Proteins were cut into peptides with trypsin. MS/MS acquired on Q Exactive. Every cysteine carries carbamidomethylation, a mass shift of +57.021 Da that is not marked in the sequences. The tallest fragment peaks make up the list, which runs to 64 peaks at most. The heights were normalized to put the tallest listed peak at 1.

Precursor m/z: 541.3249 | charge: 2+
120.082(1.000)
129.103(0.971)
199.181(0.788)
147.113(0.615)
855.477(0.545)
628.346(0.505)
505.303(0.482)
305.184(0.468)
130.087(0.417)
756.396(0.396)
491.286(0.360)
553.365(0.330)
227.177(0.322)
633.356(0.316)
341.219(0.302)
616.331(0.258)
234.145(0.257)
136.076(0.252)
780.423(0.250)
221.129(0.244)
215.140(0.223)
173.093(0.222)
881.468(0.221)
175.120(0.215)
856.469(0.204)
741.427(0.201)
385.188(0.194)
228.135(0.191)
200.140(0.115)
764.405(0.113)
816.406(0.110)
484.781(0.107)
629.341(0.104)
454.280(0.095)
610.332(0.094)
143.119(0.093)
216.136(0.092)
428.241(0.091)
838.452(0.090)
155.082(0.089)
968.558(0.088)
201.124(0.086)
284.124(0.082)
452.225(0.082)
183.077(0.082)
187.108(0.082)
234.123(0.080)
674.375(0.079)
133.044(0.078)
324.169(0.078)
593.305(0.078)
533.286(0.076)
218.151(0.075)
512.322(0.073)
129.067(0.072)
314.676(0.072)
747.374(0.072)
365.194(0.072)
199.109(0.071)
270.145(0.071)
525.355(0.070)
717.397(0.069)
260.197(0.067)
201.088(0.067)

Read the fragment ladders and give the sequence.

At charge 2+, a precursor m/z of 541.3249 gives a neutral mass of 1080.635 Da.

Series: y; read from: C-terminus; start: water plus a proton (19.018):
y1 147.113: +128.095 = K
y2 234.145: +87.032 = S
y3 305.184: +71.039 = A
y5 491.286: +186.102 = perhaps S + V (order unknown)
y6 628.346: +137.060 = H
y7 741.427: +113.081 = L/I
y8 855.477: +114.050 = N
y9 968.558: +113.081 = L/I
The last y ion falls 113.08 short of MH+, which corresponds to L/I

The b ions, taken from the N-terminus, build up from a proton (1.007):
b2 227.177: +226.170 = tentatively L/I + L/I
b3 341.219: +114.042 = N

The steps fix LLNLH[186.102]ASK, where a mass stands for residues that they leave open. Mass does not tell L from I, so L stands for either.

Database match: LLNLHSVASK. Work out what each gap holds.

SV weighs 186.100, for the gap of 186.102.
Total: 1080.629 Da calculated, 1080.635 Da from the precursor.

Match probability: 99%
Ions assigned: 129.10 (y1-H2O), 130.09 (y1-NH3), 147.11 (y1), 199.18 (a2), 216.14 (y2-H2O), 227.18 (b2), 234.15 (y2), 305.18 (y3), 314.68 (y6^2), 324.17 (internal-HSV), 341.22 (b3), 365.19 (internal-NLH), 428.24 (y8^2), 452.23 (internal-NLHS), 484.78 (y9^2), 491.29 (y5), 610.33 (y6-H2O), 628.35 (y6), 741.43 (y7), 838.45 (y8-NH3), 855.48 (y8), 968.56 (y9)